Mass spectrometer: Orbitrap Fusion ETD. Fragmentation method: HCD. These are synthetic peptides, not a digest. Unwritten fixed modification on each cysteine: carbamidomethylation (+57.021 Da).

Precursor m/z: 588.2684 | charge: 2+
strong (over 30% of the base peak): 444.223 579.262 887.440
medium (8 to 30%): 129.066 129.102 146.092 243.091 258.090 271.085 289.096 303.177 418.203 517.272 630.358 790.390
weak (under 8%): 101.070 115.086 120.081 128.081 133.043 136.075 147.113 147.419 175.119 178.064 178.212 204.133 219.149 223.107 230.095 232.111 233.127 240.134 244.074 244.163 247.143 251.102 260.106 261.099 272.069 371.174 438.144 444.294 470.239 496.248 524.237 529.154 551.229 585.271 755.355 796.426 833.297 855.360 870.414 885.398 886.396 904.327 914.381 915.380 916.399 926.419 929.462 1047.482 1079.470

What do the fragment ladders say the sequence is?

Converting the precursor at m/z 588.2684 (2+) to neutral mass gives 1174.522 Da.

y ladder, read from the C-terminal end, beginning with water plus a proton (19.018):
y1 175.119: +156.101 = R
y(n) 303.177: +128.058 = a gap (could be Q, or A + G, in either order)
y(n) 418.203: +115.026 = D
y(n) 517.272: +99.069 = V
y(n) 630.358: +113.086 = L/I
y(n) 790.390: +160.032 = C(+57.02)
y(n) 887.440: +97.050 = P
MH+ - last y ion: 288.09 = a gap (could be C(+57.02) + Q, in either order)

Reading, N- to C-terminus: [288.09]PCLVD[128.058]R (unresolved stretches are given as masses). Any L could be I.

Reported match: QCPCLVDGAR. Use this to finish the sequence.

288.09 Da is QC(cam), whose residues add up to 288.089.
128.058 Da is GA, whose residues add up to 128.059.
The peptide's calculated mass is 1174.522 Da.

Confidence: 0.99
Interpreted peaks: a1+ (101.070), int. GA (129.066), immonium C(cam) (133.043), y1+ (175.119), int. CP-CO (230.095), int. CP (258.090), a2+ (261.099), b2-H2O+ (271.085), b2-NH3+ (272.069), b2+ (289.096), y3+ (303.177), int. PCL (371.174), y4+ (418.203), y8++ (444.223), int. PCLV (470.239), y5+ (517.272), y9++ (524.237), b4-NH3+ (529.154), prec-H2O++ (579.262), int. PCLVD (585.271), y6+ (630.358), y7+ (790.390), y8-NH3+ (870.414), y8+ (887.440)